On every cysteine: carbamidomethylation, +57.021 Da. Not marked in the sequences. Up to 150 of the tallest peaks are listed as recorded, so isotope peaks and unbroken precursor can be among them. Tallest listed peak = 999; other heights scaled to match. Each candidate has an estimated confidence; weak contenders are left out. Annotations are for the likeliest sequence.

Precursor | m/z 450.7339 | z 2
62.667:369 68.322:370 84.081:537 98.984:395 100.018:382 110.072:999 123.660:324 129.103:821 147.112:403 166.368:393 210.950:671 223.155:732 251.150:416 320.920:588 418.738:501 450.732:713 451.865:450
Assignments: y1 147.112, b2 251.150, y1-H2O 129.103, a2 223.155, prec-CH4SO++ 418.738, prec++ 450.732, imm(K-NH3) 84.081, imm(H) 110.072
Peptide call: HIM[Oxidation]DIQK
Conf.: 0.90
PTMs: oxidation on M3
Formula: C38H65N11O12S
Calculated monoisotopic mass: 899.4535 Da
Precursor error: -0.3 ppm
Neutral mass: 899.453 Da

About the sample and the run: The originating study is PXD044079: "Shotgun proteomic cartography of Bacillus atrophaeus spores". Sample from Bacillus atrophaeus ATCC 9372. Experimental condition: strain: ATCC 9372; material: spores; extract: SDS-PAGE single band, trypsin digest. Proteolysis: trypsin. The data come from Q Exactive HF.